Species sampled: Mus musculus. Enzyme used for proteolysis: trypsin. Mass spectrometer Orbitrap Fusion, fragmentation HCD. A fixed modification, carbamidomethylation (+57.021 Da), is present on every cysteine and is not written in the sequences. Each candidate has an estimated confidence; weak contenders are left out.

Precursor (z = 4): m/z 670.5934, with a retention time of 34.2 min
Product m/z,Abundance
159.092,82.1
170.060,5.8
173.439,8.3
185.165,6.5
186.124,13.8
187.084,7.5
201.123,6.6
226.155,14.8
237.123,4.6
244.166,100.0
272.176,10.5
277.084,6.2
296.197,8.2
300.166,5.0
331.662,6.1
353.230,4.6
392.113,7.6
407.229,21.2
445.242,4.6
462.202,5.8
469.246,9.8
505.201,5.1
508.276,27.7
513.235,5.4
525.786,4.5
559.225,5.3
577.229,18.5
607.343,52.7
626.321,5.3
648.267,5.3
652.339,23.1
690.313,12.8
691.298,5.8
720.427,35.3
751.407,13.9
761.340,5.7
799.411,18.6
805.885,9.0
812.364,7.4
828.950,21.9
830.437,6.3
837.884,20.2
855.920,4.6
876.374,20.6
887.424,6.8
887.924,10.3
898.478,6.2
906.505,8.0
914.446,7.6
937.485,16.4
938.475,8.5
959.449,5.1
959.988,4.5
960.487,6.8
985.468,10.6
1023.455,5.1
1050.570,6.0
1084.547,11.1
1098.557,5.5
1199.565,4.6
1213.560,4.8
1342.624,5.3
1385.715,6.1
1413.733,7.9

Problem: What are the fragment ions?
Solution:
ion	m/z
y2	244.166
y3	407.229
y4	508.276
y5	607.343
y6	720.427
y7	906.505
y14^2+	828.950
y16^2+	959.988
b2	186.124
b4	462.202
b5	577.229
b6	690.313
b7	761.340
b8	876.374
b9	1023.455
b15^2+	837.884
b16^2+	887.424
y2-18	226.155
y7-17^2+	445.242
b5-18	559.225
b9-64	959.449
internal VT	201.123
internal M(+15.99)E	277.084
internal PVR	353.230
internal M(+15.99)ED	392.113
internal PVRPSD	652.339
imm(W)	159.092
b16^2+ 13C	887.924
y16^2+ 13C	960.487

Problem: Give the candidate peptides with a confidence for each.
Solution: GKM(+15.99)EDIADFPVRPSDVWIVTYPK (0.99)

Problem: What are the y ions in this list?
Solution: y2, y3, y4, y5, y6, y7, y14 and y16.

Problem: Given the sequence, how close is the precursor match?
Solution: Compared with the calculated m/z (670.5926), the error amounts to +1.1 ppm.

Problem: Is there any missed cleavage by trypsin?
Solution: 1 in total, after K2.